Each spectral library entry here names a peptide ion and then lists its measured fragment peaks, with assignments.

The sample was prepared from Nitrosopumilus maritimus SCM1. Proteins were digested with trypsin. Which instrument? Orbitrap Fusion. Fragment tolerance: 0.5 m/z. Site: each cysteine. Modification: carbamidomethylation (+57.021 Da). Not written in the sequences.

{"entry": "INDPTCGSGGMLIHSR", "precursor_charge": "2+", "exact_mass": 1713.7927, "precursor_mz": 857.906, "data": [[147.08,6.17],[159.05,9.02],[175.14,9.25,"y1"],[199.15,5.76],[228.11,7.47,"b2"],[239.22,5.23],[262.20,18.71,"y2"],[291.17,31.54],[338.17,7.46],[341.11,9.20],[343.22,15.32,"b3"],[345.11,7.91],[381.30,5.64,"y3-H2O"],[387.18,19.96],[399.27,46.47,"y3"],[400.26,6.55,"y3+i"],[405.18,20.14],[439.12,5.49],[440.21,4.92],[454.29,33.29],[485.28,6.99],[506.25,5.20],[512.39,21.82,"y4"],[513.22,6.57,"y4+i"],[523.27,5.80,"b5-H2O"],[540.39,7.44],[542.27,5.23],[568.29,5.98],[579.35,7.29],[580.30,5.11],[586.40,6.32],[587.74,10.89,"y11²⁺"],[594.44,5.23],[598.32,10.62],[619.31,5.18],[625.39,13.56,"y5"],[637.29,8.79],[640.32,13.44],[643.36,4.85],[644.40,6.00],[650.83,5.74],[654.39,4.81],[654.90,4.87],[655.34,13.41],[664.37,6.57],[667.30,5.74],[677.86,11.55,"y13-H2O²⁺"],[678.35,6.68],[679.58,5.28],[684.25,5.43,"b6-NH3"],[686.87,100.00,"y13²⁺"],[687.38,48.07],[701.49,6.63,"b6"],[711.44,10.42],[726.33,6.54],[727.30,11.88],[728.42,7.85],[740.33,5.69,"b7-H2O"],[744.37,22.59,"y14²⁺"],[744.85,15.14],[757.34,7.20],[758.41,9.53,"b7"],[762.40,5.82],[763.42,7.73],[787.42,7.20],[792.90,9.40],[801.37,13.02,"y15²⁺"],[801.86,5.03],[806.52,5.09],[806.92,11.46],[807.39,4.84],[813.43,16.59,"y7"],[839.53,15.56],[840.51,24.33],[845.41,5.83,"b8"],[848.36,5.42],[848.91,22.17,"prec-H2O²⁺"],[849.44,19.51],[849.93,5.56],[862.50,6.53],[870.57,32.07,"y8"],[871.45,6.42,"y8+i"],[934.59,7.47],[941.55,12.23],[942.58,10.24],[957.53,23.00,"y9"],[958.51,9.09,"y9+i"],[1014.58,55.96,"y10"],[1015.51,21.16,"y10+i"],[1042.66,4.97],[1077.71,5.15],[1083.64,7.52],[1174.59,30.56,"y11"],[1175.63,14.06,"y11+i"],[1275.60,10.98,"y12"],[1299.66,8.08,"b13-NH3"],[1372.76,48.37,"y13"],[1373.66,16.66,"y13+i"],[1487.73,6.57,"y14"],[1488.64,4.82,"y14+i"]]}
Assignment confidence: confident